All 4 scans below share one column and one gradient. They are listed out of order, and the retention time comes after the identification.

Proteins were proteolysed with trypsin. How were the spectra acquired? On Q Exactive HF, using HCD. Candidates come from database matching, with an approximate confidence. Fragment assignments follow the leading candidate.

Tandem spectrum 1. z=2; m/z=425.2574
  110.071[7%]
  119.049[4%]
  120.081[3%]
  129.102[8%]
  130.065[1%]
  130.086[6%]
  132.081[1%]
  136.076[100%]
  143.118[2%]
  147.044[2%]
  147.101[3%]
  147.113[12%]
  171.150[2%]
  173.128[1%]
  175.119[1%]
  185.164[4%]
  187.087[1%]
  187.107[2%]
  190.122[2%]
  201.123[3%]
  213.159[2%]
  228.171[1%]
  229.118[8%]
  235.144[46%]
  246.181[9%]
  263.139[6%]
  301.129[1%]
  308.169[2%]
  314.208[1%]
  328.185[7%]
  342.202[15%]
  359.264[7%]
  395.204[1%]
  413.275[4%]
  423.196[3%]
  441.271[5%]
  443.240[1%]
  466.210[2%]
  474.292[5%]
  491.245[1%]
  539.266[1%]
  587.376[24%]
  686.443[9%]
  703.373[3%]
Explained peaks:
y_1: 147.113
y_2: 246.181
y_3: 359.264
y_4: 474.292
y_5: 587.376
y_6: 686.443
b_2: 263.139
b_4: 491.245
y_1-H2O: 129.102
y_1-NH3: 130.086
y_2-H2O: 228.171
a_2: 235.144
int VL-CO: 185.164
int LD-CO: 201.123
int VL: 213.159
int LD: 229.118
int VLD: 328.185
int LDL: 342.202
int VLDL: 441.271
immonium Y: 136.076
Ranked matches:
1) YVLDLVK 0.99
Eluted at 37.0 min

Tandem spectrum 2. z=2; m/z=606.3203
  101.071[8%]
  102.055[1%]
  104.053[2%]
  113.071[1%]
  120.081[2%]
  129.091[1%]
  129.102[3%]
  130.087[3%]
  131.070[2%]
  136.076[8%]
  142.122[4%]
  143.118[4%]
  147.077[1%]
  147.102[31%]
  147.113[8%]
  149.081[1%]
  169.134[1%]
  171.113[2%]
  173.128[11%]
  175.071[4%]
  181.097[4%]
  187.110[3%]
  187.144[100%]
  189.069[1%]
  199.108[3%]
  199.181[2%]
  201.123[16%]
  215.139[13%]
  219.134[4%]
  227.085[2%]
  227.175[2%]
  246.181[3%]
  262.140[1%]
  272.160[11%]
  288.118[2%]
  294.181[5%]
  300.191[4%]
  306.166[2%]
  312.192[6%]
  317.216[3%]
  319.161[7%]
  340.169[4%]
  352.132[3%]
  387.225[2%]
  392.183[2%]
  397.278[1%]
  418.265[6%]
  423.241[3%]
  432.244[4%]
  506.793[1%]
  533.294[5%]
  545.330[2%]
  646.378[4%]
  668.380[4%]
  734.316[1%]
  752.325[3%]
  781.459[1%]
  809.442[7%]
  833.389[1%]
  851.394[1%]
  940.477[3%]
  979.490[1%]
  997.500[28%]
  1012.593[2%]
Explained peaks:
y_1: 147.113
y_2: 246.181
y_3: 317.216
y_4: 418.265
y_5: 533.294
y_6: 646.378
y_7: 809.442
y_8: 940.477
y_9: 997.500
b_2: 215.139
b_3: 272.160
y_1-H2O: 129.102
y_1-NH3: 130.087
y_3-NH3: 300.191
y_9-H2O: 979.490
a_2: 187.144
int IG-CO: 143.118
int IG: 171.113
int GM: 189.069
int DTA: 288.118
int GMY: 352.132
int YLD: 392.183
immonium M: 104.053
immonium Y: 136.076
Ranked matches:
1) TIGMYLDTAVK 0.99
Eluted at 37.8 min

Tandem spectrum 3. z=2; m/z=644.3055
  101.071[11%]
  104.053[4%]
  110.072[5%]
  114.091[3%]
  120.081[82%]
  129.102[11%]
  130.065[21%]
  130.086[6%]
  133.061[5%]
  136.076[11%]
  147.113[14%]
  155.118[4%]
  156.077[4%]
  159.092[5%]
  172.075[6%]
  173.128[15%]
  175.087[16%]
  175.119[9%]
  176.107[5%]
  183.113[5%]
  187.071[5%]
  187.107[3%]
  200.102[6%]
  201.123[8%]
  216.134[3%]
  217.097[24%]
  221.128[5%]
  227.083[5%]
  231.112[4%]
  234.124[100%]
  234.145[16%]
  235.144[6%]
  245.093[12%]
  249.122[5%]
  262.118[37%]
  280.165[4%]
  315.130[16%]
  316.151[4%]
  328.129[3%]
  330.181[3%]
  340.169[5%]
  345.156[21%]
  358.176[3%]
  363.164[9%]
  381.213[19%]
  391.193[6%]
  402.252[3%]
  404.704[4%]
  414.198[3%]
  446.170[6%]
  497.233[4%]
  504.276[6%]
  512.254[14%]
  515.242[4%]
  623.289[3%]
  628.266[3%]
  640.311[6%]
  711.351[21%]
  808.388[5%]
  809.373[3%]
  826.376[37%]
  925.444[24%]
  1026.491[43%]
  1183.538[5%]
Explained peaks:
y_1: 147.113
y_2: 234.145
y_3: 381.213
y_4: 512.254
y_5: 640.311
y_6: 711.351
y_7: 826.376
y_8: 925.444
y_9: 1026.491
b_2: 262.118
b_3: 363.164
y_1-H2O: 129.102
y_1-NH3: 130.086
y_2-H2O: 216.134
y_5-NH3: 623.289
b_2-NH3: 245.093
b_3-H2O: 345.156
a_2: 234.124
int TV-CO: 173.128
int TV-H2O: 183.113
int DA: 187.071
int AQ: 200.102
int TV: 201.123
int FT-CO: 221.128
int FT-H2O: 231.112
int FT: 249.122
int DAQ: 315.130
int TVD: 316.151
int VDAQ: 414.198
int DAQM: 446.170
immonium Q: 101.071
immonium M: 104.053
immonium F: 120.081
Ranked matches:
1) NFTVDAQMFSK 0.99
Eluted at 40.4 min

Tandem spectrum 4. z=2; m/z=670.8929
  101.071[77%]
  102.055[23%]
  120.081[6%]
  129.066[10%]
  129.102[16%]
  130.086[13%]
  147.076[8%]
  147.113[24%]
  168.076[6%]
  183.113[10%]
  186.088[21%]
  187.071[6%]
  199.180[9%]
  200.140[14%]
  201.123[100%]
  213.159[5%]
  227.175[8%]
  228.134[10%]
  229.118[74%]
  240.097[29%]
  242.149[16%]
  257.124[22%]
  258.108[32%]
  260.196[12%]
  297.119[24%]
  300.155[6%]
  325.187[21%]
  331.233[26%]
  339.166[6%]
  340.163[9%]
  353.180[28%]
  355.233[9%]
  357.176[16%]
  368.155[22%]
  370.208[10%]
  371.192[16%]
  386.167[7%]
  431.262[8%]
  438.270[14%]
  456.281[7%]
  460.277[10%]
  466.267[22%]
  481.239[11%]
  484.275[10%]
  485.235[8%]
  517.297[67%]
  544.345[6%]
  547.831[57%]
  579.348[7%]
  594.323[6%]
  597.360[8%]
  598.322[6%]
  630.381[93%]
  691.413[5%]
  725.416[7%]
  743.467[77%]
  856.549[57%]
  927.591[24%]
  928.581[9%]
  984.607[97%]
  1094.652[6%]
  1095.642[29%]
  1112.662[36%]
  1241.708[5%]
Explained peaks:
y_1: 147.113
y_2: 260.196
y_3: 331.233
y_4: 460.277
y_5: 517.297
y_6: 630.381
y_7: 743.467
y_8: 856.549
y_9: 927.591
y_10: 984.607
y_11: 1112.662
y_12: 1241.708
b_2: 229.118
b_3: 357.176
b_5: 485.235
b_6: 598.322
y_1-H2O: 129.102
y_1-NH3: 130.086
y_11-H2O: 1094.652
y_11-NH3: 1095.642
y_11-H2O++: 547.831
b_3-H2O: 339.166
a_2: 201.123
int GA: 129.066
int QG: 186.088
int GE: 187.071
int LI-CO: 199.180
int LI: 227.175
int EQ-H2O: 240.097
int GAL: 242.149
int QGA: 257.124
int EQ: 258.108
int LGE: 300.155
int GALI: 355.233
int QGAL: 370.208
int LGEA: 371.192
int EQGA: 386.167
immonium Q: 101.071
immonium E: 102.055
Ranked matches:
1) VEQGALILGEALK 0.99
Eluted at 44.0 min